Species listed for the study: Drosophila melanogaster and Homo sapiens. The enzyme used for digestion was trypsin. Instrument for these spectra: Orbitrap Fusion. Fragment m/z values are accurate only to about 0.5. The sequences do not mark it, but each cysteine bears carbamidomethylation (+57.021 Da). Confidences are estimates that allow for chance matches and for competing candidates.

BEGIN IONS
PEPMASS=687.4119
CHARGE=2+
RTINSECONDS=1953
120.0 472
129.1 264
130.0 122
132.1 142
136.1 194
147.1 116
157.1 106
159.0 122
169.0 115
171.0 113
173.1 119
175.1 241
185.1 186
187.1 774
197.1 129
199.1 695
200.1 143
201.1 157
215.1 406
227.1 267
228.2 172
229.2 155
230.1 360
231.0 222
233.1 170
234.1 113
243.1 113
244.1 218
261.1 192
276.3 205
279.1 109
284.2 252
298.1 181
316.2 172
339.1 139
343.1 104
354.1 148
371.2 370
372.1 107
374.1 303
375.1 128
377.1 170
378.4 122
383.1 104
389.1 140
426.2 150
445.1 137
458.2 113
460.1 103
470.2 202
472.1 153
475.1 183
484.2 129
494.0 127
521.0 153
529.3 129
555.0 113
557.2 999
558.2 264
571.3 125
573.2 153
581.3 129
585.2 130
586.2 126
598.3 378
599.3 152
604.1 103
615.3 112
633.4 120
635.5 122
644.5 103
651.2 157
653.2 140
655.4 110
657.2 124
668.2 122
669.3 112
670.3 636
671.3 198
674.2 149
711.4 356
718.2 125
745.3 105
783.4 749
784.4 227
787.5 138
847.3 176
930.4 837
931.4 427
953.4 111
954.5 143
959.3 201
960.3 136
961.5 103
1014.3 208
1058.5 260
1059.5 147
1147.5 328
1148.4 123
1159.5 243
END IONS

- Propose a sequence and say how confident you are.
  TLTQFLLPLATR
Reliability: 0.99
Other candidates: none

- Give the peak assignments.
  120.0 → F immonium
157.1 → y1-H2O
175.1 → y1
187.1 → a2
197.1 → b2-H2O
215.1 → b2
298.1 → b3-H2O
316.2 → b3
426.2 → b4-H2O
460.1 → y4
557.2 → y5
558.2 → y5 isotope
573.2 → b5-H2O
670.3 → y6
671.3 → y6 isotope
783.4 → y7
784.4 → y7 isotope
930.4 → y8
931.4 → y8 isotope
1058.5 → y9
1059.5 → y9 isotope
1159.5 → y10

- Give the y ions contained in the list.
  y1, y4, y5, y6, y7, y8, y9 and y10.

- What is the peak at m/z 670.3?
  That's y6 at m/z 670.3, in other words the last 6 residues (LPLATR), charge 1+.

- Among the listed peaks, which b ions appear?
  b2 and b3.

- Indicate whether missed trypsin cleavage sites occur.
  No, none.